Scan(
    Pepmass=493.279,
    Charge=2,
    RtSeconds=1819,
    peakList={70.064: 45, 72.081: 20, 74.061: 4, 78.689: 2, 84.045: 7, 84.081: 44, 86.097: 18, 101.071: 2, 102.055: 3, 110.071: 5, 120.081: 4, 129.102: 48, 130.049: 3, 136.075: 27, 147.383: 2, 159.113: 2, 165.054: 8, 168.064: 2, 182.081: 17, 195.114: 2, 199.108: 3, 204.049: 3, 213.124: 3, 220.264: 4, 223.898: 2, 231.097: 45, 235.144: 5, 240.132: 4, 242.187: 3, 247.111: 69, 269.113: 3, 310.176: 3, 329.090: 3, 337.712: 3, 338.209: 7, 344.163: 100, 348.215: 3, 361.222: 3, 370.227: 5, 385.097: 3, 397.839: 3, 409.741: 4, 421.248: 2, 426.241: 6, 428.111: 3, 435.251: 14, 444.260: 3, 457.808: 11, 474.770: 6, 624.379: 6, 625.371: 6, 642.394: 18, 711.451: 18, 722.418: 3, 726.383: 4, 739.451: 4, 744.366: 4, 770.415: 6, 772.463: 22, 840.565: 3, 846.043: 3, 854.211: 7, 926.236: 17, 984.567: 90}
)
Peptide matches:
#1 KIKNGTPPM (highly likely)
Formula: C43H76N12O12S | Bond coverage: 3 of 8 | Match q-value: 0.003 | Protein: Splicing factor 3B subunit 1 (SF3B1, O75533) | Protein positions: 503-511 | Species: Homo sapiens | Observed mass: 984.543 Da | Order taken from the database: K1-I2, K3-T6, P8-M9
Labelled peaks: 247.11 (y2); 344.16 (y3); 744.37 (y7); 242.19 (b2); 642.39 (b6); 739.45 (b7); 370.23 (b7²⁺); 624.38 (b6-H2O); 625.37 (b6-NH3); 722.42 (b7-NH3); 361.22 (b7-H2O²⁺); 409.74 (b8-H2O²⁺); 711.45 (a7); 70.06 (imm(P)); 74.06 (imm(T)); 84.08 (imm(K-NH3)); 86.10 (imm(L/I))

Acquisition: Taxonomy: Homo sapiens. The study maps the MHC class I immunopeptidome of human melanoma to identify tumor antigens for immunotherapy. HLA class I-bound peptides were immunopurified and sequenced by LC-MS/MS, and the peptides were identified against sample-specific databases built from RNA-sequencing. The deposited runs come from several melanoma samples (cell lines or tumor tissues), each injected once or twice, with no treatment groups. Sample details: extract: MHC class I immunoprecipitated peptides. The peptides were not produced by a protease digestion step. Tandem mass spectra were obtained on orbitrap.